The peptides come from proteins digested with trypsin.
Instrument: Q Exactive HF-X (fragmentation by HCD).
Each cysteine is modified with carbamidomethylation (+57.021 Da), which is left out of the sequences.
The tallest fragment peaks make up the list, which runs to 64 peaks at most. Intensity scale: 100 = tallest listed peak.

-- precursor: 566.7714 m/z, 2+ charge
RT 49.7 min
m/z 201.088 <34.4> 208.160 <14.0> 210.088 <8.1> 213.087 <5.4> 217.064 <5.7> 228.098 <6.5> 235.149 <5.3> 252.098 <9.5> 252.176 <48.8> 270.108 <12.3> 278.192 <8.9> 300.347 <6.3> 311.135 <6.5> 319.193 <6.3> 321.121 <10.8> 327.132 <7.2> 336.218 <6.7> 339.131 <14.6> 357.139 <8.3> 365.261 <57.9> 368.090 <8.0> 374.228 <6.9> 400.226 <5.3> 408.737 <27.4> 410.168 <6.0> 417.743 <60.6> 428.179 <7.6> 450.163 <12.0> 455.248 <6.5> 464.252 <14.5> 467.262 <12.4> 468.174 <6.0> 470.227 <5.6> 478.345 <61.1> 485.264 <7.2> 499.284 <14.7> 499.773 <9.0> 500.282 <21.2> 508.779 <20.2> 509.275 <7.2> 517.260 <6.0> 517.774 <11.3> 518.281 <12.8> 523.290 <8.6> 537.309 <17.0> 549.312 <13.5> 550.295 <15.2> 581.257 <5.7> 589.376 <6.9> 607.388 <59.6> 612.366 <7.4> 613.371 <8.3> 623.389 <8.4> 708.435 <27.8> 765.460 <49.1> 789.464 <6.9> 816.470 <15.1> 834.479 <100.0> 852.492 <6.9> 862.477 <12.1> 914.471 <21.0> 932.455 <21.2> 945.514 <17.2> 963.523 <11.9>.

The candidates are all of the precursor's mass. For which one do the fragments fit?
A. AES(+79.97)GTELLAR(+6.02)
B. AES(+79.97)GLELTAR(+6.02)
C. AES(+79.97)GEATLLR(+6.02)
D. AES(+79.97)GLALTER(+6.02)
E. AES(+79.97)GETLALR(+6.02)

AES(+79.97)GTELLAR(+6.02), candidate A. Matches (b and y ions) = 9 for A, 6 for B, 5 for C, 5 for D and 7 for E.

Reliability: 99%
Peak labels:
* 252.176 = y(2)
* 365.261 = y(3)
* 478.345 = y(4)
* 607.388 = y(5)
* 708.435 = y(6)
* 765.460 = y(7)
* 932.455 = y(8)
* 201.088 = b(2)
* 368.090 = b(3)
* 235.149 = y(2)-NH3
* 589.376 = y(5)-H2O
* 374.228 = y(7)-H2O^2
* 834.479 = y(8)-H3PO4
* 417.743 = y(8)-H3PO4^2
* 963.523 = y(9)-H3PO4
* 270.108 = b(3)-H3PO4
* 327.132 = b(4)-H3PO4
* 428.179 = b(5)-H3PO4